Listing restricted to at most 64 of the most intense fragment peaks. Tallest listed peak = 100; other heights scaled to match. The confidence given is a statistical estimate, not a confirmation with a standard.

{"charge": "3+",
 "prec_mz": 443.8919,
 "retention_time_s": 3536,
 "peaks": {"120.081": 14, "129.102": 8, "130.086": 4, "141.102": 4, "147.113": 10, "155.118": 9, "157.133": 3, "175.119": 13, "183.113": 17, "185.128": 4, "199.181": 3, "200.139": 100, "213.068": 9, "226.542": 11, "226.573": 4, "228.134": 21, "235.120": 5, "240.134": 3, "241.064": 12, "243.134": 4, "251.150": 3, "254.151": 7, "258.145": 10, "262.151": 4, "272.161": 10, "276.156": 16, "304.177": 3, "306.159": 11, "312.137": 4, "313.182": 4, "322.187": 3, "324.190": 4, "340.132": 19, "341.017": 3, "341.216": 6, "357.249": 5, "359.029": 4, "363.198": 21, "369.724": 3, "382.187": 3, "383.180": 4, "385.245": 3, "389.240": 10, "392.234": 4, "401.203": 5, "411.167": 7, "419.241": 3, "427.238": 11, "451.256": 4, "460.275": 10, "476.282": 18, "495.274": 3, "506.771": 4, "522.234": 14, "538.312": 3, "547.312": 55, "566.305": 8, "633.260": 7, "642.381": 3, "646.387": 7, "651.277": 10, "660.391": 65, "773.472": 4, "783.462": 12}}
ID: FPHLAIESEMR, probable, 90%
Modified residues: none
Molecular formula: C59H92N16O17S
Bonds covered: 7 of 10
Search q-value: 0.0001
Protein: DUF1722 domain-containing protein (Ferpe_1642, H9UDV7)
Residues: 140-150
Neutral mass: 1328.654 Da
Peak assignments:
m/z 120.081: immonium F
m/z 175.119: y1
m/z 306.159: y2
m/z 382.187: b3
m/z 495.274: b4
m/z 522.234: y4
m/z 538.312: a5
m/z 566.305: b5
m/z 633.260: y5-H2O
m/z 651.277: y5
Likely interfering peptide: NLLSAIEK, 2+, precursor 444.26. Ions: y1 147.113, b2 228.134, y2 276.156, b3 341.216, y3 389.240, y4 460.275, y5 547.312, y6 660.391, y7 773.472

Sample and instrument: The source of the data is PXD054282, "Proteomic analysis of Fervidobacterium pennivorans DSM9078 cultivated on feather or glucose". The sample derives from Fervidobacterium pennivorans DSM 9078. Sample details: strain: DSM 9078; genome: CP003260. The protein sample was treated with trypsin for digestion. For these measurements the instrument was Orbitrap Exploris 480.